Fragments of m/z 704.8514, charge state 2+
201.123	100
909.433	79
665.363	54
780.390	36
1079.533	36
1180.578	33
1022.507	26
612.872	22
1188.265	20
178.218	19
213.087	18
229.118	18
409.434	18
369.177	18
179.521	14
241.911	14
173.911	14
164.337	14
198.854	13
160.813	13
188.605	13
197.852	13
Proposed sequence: DLTGIEDFRELT
Estimated confidence: 0.99
Calculated mass: 1407.6882 Da; Precursor error: +0.1 ppm; Bond coverage: 6 of 11; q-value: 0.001; Neutral mass: 1407.688 Da
Fragment assignments:
201.12	a2
229.12	b2
369.18	b4-H2O
665.36	y5
780.39	y6
909.43	y7
1022.51	y8
1079.53	y9
1180.58	y10

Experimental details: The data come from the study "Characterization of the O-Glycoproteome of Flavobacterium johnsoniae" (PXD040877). Origin (species): Flavobacterium johnsoniae UW101. Sample details: strain: UW101; extract: SDS-PAGE gel bands, trypsin digest. Cleavage enzyme: trypsin. MS instrument: Orbitrap Fusion Lumos.